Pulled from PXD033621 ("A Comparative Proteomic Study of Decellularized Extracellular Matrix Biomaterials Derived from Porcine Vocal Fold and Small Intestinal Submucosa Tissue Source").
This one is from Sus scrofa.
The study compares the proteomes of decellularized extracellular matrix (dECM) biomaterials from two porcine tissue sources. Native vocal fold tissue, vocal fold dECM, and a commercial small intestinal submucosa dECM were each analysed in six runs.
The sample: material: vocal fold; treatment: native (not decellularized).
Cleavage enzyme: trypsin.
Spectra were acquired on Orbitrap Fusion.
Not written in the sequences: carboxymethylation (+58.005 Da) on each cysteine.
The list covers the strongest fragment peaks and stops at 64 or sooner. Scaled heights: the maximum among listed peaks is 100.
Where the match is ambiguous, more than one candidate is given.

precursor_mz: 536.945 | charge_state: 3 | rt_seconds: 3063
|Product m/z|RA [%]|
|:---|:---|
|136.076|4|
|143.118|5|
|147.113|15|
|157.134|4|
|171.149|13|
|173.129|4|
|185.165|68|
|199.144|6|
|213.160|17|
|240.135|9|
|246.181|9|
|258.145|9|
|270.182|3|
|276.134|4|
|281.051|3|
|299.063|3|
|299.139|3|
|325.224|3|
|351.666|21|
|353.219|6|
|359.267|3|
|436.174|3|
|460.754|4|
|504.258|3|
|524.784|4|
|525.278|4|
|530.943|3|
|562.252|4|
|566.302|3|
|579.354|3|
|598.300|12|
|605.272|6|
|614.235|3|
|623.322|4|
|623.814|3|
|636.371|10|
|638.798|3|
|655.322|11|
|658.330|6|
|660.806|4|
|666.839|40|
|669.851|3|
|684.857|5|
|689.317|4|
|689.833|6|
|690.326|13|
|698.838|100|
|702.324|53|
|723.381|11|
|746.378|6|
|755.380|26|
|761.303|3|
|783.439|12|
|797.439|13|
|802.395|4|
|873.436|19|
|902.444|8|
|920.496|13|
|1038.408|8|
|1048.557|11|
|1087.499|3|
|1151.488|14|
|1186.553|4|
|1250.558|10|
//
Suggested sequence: VLSNM[Oxidation]GAHFGGYLVK (prob. 0.99)
Chemical formula: C73H113N19O20S | Calculated mass: 1607.8130 Da | Matched intensity: 61% | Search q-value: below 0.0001 | Protein match: Troponin T, slow skeletal muscle (TNNT1, Q75ZZ6) | Precursor neutral mass: 1607.813 Da | Order taken from the database: G6-A7
Identified fragments:
147.11 → y1
246.18 → y2
359.27 → y3
579.35 → y5
636.37 → y6
783.44 → y7
920.50 → y8
460.75 → y8²⁺
1048.56 → y10
524.78 → y10²⁺
598.30 → y11²⁺
655.32 → y12²⁺
698.84 → y13²⁺
755.38 → y14²⁺
213.16 → b2
1087.50 → b11
1250.56 → b12
566.30 → y11-CH4SO²⁺
623.32 → y12-CH4SO²⁺
666.84 → y13-CH4SO²⁺
689.83 → y13-H2O²⁺
690.33 → y13-NH3²⁺
723.38 → y14-CH4SO²⁺
746.38 → y14-H2O²⁺
185.17 → a2
530.94 → parent-H2O³⁺
136.08 → Imm-Y